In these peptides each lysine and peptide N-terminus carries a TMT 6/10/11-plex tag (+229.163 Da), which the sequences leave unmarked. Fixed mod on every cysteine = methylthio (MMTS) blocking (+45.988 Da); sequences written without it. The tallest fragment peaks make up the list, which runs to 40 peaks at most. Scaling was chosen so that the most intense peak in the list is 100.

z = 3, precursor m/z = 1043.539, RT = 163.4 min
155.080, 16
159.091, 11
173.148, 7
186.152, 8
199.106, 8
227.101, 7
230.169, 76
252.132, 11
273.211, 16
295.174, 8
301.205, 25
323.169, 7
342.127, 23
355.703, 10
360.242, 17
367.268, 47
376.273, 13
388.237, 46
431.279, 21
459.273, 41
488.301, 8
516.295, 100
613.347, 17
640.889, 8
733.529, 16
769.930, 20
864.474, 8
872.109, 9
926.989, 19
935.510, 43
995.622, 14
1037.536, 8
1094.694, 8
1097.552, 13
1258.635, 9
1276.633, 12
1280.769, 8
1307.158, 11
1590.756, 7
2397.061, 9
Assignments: 155.080 (internal-GP) | 159.091 (imm(W)) | 199.106 (internal-PE-CO) | 227.101 (internal-PE) | 230.169 (whole tag) | 252.132 (internal-GPP) | 273.211 (a1) | 301.205 (b1) | 323.169 (internal-AGPP) | 342.127 (internal-PED) | 360.242 (a2) | 367.268 (y2^2) | 376.273 (y1) | 388.237 (b2) | 431.279 (a3) | 459.273 (b3) | 488.301 (a4) | 516.295 (b4) | 613.347 (b5) | 640.889 (y6^2) | 733.529 (y2) | 769.930 (y8^2) | 864.474 (b8) | 926.989 (y12^2) | 935.510 (b9) | 995.622 (y4) | 1037.536 (precursor-H2O^3) | 1094.694 (y5) | 1097.552 (y15^2) | 1258.635 (y19^2) | 1276.633 (b12) | 1280.769 (y6) | 1307.158 (y20^2) | 1590.756 (b16)
Matches:
1) ASAGPPPGAPEDAGADEEWVFDKK, 99%
PTMs: only the fixed ones
Formula: C132[13C]12H217N30[15N]3O44
Backbone bonds with an ion: 14 of 23
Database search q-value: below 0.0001
Measured neutral mass: 3127.595 Da
Residues the ladder does not order: P6-G8, P10-D12, A13-D16, F21-D22

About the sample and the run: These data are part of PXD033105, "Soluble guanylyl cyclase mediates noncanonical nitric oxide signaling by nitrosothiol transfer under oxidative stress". Species listed for the study: Mus musculus and Rattus norvegicus. Proteolysis was carried out with trypsin. Instrument = Q Exactive HF.